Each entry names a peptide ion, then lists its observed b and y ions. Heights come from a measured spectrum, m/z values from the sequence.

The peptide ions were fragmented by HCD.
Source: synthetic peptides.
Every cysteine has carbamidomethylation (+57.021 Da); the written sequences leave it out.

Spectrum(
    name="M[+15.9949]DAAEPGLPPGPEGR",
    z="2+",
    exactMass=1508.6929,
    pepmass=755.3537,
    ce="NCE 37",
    peaks=[
    (175.119, 300, "y1"),
    (232.140, 600, "y2"),
    (263.070, 3701, "b2"),
    (334.107, 4299, "b3"),
    (355.185, 600, "y7(2+)"),
    (405.144, 1500, "b4"),
    (458.236, 300, "y4"),
    (515.257, 700, "y5"),
    (534.186, 500, "b5"),
    (612.310, 1200, "y6"),
    (709.363, 7499, "y7"),
    (801.345, 200, "b8"),
    (822.447, 200, "y8"),
    (879.468, 500, "y9"),
    (976.521, 9999, "y10"),
    (1105.564, 1000, "y11"),
    (1176.601, 1000, "y12"),
    (1247.638, 300, "y13")
]
)

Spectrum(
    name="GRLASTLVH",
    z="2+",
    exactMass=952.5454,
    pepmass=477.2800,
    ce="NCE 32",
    peaks=[
    (156.077, 9999, "y1"),
    (214.130, 200, "b2"),
    (255.145, 1100, "y2"),
    (586.331, 1400, "b6"),
    (699.415, 3701, "b7"),
    (798.483, 3401, "b8")
]
)

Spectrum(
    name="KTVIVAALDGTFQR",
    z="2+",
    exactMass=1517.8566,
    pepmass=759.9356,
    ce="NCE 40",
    peaks=[
    (175.119, 3899, "y1"),
    (230.150, 1100, "b2"),
    (303.178, 500, "y2"),
    (329.218, 1000, "b3"),
    (442.302, 600, "b4"),
    (450.246, 300, "y3"),
    (541.371, 300, "b5"),
    (551.294, 200, "y4"),
    (608.315, 9999, "y5"),
    (723.342, 1000, "y6"),
    (836.426, 1100, "y7"),
    (907.463, 2199, "y8"),
    (978.500, 4099, "y9"),
    (1077.569, 3999, "y10"),
    (1190.653, 1600, "y11"),
    (1289.721, 800, "y12"),
    (1390.769, 500, "y13")
]
)